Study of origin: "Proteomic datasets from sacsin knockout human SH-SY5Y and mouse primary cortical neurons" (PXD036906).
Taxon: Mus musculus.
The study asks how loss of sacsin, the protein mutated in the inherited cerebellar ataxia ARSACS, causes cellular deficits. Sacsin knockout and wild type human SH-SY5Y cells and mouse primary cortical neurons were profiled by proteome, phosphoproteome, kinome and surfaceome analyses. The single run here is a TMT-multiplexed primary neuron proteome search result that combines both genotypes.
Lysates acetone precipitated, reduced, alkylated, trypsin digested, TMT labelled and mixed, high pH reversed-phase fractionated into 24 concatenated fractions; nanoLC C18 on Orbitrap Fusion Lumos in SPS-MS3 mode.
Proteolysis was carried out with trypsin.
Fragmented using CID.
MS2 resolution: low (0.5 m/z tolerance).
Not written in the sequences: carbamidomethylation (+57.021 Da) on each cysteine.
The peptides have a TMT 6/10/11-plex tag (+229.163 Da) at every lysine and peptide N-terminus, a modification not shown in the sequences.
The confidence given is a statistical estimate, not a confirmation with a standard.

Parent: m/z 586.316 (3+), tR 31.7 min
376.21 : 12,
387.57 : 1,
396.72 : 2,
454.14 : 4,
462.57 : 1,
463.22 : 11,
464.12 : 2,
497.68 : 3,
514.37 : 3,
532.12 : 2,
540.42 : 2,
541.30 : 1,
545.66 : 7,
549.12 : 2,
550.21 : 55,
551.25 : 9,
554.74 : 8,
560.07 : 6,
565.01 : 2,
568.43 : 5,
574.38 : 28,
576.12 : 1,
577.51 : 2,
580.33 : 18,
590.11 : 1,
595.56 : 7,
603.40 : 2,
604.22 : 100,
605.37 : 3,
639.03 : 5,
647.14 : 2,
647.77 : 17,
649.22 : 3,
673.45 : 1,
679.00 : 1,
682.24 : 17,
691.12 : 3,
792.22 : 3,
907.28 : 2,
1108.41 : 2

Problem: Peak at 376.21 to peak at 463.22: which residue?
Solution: The residue matching the gap of 87.01 is serine (S), residue mass 87.03.

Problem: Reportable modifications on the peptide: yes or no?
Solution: Negative.

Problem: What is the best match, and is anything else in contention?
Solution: SSTSSIDSNVSSK 99%

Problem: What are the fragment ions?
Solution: 376.21: y(1), 454.14: b(7) 2+, 463.22: y(2), 464.12: y(2) isotope, 497.68: b(8) 2+, 545.66: b(9)-H2O 2+, 550.21: y(3), 551.25: y(3) isotope, 554.74: b(9) 2+, 574.38: y(9)-H2O 2+, 580.33: precursor-H2O 3+, 604.22: b(10) 2+, 647.77: b(11) 2+, 649.22: y(4), 682.24: b(12)-H2O 2+, 691.12: b(12) 2+, 792.22: b(6), 1108.41: b(9)

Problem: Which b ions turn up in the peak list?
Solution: b6, b7, b8, b9, b10, b11 and b12.

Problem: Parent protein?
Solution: Neuron navigator 3 (Nav3, Q80TN7), residues 1160 to 1172.

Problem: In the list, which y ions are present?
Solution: y1, y2, y3 and y4.

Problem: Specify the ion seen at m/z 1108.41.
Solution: The ion observed at m/z 1108.41 is b(9). It represents the first 9 residues (SSTSSIDSN), charge 1+.